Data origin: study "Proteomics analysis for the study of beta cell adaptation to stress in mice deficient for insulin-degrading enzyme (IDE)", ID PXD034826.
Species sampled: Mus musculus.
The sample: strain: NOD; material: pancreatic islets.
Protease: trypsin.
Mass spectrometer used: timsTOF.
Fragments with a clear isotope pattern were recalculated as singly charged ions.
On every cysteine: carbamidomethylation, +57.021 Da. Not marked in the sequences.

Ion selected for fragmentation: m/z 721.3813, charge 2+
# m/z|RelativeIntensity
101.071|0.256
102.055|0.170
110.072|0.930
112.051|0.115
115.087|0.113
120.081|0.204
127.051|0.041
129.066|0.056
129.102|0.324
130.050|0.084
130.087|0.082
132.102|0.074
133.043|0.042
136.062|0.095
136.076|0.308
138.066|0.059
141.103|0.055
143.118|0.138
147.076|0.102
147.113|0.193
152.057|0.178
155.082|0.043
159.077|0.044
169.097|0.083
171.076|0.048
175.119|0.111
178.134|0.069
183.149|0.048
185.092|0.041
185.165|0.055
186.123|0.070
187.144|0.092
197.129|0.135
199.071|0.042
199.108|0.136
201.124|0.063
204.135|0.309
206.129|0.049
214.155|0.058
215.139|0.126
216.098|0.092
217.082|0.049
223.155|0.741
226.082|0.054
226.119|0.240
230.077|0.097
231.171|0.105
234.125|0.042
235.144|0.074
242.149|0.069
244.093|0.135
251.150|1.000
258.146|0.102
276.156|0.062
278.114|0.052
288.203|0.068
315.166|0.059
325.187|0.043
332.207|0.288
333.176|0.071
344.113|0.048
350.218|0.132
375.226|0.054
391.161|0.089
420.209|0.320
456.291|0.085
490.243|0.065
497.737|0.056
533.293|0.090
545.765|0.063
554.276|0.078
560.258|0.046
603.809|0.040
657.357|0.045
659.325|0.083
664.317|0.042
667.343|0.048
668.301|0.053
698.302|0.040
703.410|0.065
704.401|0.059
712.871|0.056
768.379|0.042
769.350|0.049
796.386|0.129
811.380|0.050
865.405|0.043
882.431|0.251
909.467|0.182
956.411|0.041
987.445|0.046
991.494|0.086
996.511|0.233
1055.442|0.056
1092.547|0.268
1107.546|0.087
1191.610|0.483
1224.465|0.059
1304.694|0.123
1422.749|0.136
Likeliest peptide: HLVTSEELISEGK (almost certain, 99%)
Modifications: none
Cleavages seen: 11 of 12
From protein: ADP-sugar pyrophosphatase (Nudt5, Q9JKX6)
Organism: Mus musculus
Measured neutral mass: 1440.748 Da
Fragment ions:
mz,ion
147.113,y1
204.135,y2
333.176,y3
420.209,y4
533.293,y5
991.494,y9
1092.547,y10
1191.610,y11
1304.694,y12
251.150,b2
350.218,b3
667.343,b6
796.386,b7
909.467,b8
129.102,y1-H2O
130.087,y1-NH3
186.123,y2-H2O
315.166,y3-H2O
332.207,b3-H2O
223.155,a2
712.871,p-NH3^2
199.071,int SE-H2O
201.124,int VT
217.082,int SE
102.055,immonium E
110.072,immonium H